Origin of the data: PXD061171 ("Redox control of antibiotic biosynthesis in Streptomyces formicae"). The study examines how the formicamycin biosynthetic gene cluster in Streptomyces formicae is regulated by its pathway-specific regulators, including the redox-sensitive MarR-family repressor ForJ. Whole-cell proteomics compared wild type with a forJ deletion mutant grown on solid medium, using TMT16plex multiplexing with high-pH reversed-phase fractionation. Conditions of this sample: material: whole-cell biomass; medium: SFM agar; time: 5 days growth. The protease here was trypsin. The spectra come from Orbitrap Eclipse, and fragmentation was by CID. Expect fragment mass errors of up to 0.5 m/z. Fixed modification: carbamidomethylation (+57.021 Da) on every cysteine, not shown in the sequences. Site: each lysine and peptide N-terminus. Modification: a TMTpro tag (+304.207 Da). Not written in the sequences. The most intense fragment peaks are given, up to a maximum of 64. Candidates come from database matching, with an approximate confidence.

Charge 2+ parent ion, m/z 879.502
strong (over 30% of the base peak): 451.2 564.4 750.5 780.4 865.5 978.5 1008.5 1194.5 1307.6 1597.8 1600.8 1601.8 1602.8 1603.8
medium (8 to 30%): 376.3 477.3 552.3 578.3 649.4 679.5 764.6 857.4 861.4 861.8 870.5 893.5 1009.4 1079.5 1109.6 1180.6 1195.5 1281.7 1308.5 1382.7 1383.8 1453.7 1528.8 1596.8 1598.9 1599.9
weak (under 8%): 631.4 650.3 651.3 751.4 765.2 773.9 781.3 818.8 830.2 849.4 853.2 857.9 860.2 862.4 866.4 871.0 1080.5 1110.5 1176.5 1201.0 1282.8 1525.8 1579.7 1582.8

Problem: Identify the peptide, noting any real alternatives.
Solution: ATTAMLDADLK [confident]

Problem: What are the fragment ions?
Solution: [(376.3, "b1"), (451.2, "y1"), (477.3, "b2"), (564.4, "y2"), (578.3, "b3"), (631.4, "b4-H2O"), (649.4, "b4"), (650.3, "b4 isotope"), (679.5, "y3"), (750.5, "y4"), (751.4, "y4 isotope"), (780.4, "b5"), (781.3, "b5 isotope"), (865.5, "y5"), (866.4, "y5 isotope"), (870.5, "precursor-H2O^2"), (893.5, "b6"), (978.5, "y6"), (1008.5, "b7"), (1009.4, "b7 isotope"), (1079.5, "b8"), (1080.5, "b8 isotope"), (1109.6, "y7"), (1110.5, "y7 isotope"), (1176.5, "b9-H2O"), (1180.6, "y8"), (1194.5, "b9"), (1195.5, "b9 isotope"), (1281.7, "y9"), (1282.8, "y9 isotope"), (1307.6, "b10"), (1308.5, "b10 isotope"), (1382.7, "y10"), (1383.8, "y10 isotope")]